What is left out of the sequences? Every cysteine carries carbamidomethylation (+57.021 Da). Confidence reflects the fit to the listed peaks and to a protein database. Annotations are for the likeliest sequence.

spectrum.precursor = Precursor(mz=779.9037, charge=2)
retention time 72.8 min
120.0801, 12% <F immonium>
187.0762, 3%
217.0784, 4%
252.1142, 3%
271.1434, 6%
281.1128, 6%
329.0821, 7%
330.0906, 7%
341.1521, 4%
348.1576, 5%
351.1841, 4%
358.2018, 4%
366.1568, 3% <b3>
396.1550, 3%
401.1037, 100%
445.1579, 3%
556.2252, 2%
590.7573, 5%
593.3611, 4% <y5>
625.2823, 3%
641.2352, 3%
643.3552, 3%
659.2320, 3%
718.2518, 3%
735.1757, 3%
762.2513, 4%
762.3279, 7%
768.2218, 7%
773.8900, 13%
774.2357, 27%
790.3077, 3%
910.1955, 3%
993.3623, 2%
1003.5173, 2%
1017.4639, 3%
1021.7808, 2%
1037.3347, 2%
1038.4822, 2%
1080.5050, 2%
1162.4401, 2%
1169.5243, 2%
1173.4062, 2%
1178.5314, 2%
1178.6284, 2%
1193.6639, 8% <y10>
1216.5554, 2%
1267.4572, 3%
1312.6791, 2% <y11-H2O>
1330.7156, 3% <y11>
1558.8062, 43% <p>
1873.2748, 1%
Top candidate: NNHPNEFLLVSFK
ID confidence: fairly high
Alternatives: n/a
Modifications: none; Monoisotopic mass: 1557.7940 Da; Error: -0.7 ppm; Intensity explained: 21%; Bond coverage: 3 of 12; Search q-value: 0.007; Stretches of unproven order: P4-L8, L9-K13

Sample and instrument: Conditions of this sample: organism: Physcomitrella patens. The proteins underwent trypsin digestion. Data were collected on TripleTOF 5600.